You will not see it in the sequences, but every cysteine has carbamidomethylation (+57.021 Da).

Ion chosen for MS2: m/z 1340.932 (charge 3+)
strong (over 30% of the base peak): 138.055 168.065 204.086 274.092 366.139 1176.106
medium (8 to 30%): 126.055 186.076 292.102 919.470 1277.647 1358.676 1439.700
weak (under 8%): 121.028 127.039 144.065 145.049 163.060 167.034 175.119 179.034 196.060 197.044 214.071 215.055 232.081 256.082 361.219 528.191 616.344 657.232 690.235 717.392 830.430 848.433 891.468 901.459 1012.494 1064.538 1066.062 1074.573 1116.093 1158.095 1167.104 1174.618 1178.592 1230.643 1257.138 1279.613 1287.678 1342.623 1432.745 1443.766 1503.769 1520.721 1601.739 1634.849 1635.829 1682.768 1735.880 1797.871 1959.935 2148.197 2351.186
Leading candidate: KTLSWTMAPSALGVMN[Glycan:HexNAc3Hex6NeuAc1]VSVR, probability 0.90
Formula: C165H274N30O80S2; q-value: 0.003; Observed mass: 4019.774 Da; Order not fixed by the main ion series: K1-W5, P9-L12, G13-V14, M15-V17, S18-V19
Fragment ions:
138.055  HexNAc fragment oxonium
144.065  HexNAc fragment oxonium
168.065  HexNAc-2H2O oxonium
175.119  y1
186.076  HexNAc-H2O oxonium
204.086  HexNAc oxonium
274.092  NeuAc-H2O oxonium
292.102  NeuAc oxonium
361.219  y3
366.139  HexHexNAc oxonium
528.191  Hex2HexNAc oxonium
616.344  b5
657.232  HexHexNAcNeuAc oxonium
717.392  b6
830.430  b7-H2O
848.433  b7
901.459  b8-H2O
919.470  b8
1074.573  Y0^2+
1176.106  Y1^2+
1277.647  Y2^2+
1287.678  b12
1358.676  Y3^2+
1439.700  Y4^2+
1443.766  b14
1520.721  Y5^2+

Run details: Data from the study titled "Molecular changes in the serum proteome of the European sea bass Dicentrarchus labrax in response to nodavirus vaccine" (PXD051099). This one is from Dicentrarchus labrax. Recorded for this sample: material: blood serum. Proteins were subjected to digestion with trypsin. Instrument of acquisition: Orbitrap Exploris 480.